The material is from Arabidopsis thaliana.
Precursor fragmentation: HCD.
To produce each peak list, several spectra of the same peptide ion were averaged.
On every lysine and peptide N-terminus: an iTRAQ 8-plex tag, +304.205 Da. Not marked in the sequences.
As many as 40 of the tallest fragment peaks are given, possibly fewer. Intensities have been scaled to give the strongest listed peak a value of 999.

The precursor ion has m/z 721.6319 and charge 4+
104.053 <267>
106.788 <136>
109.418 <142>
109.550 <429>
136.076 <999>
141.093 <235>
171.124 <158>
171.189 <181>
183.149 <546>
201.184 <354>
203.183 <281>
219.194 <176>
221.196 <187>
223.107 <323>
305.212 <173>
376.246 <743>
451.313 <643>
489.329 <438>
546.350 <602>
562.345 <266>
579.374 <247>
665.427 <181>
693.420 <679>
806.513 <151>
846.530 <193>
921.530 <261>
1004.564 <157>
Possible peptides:
* AIGFIDTMIEYSYNN(+0.98)GPIQK [0.80]
* AIGFIDTMIEYSYN(+0.98)NGPIQK [0.10]
The site of the modification is ambiguous.
Protein match: Enoyl-[acyl-carrier-protein] reductase [NADH], chloroplastic (MOD1, Q9SLA8)
Assignments, assuming the first:
| m/z | ion |
|---|---|
| 136.08 | Imm-Y |
| 376.25 | b1 |
| 693.42 | b4 |
| 451.31 | y1 |
| 546.35 | b3 |
| 489.33 | b2 |
| 104.05 | Imm-M |
| 562.35 | y2-NH3 |
| 921.53 | b6 |
| 579.37 | y2 |
| 846.53 | y5 |
| 665.43 | a4 |
| 305.21 | intact tag |
| 1004.56 | b7-H2O |
| 806.51 | b5 |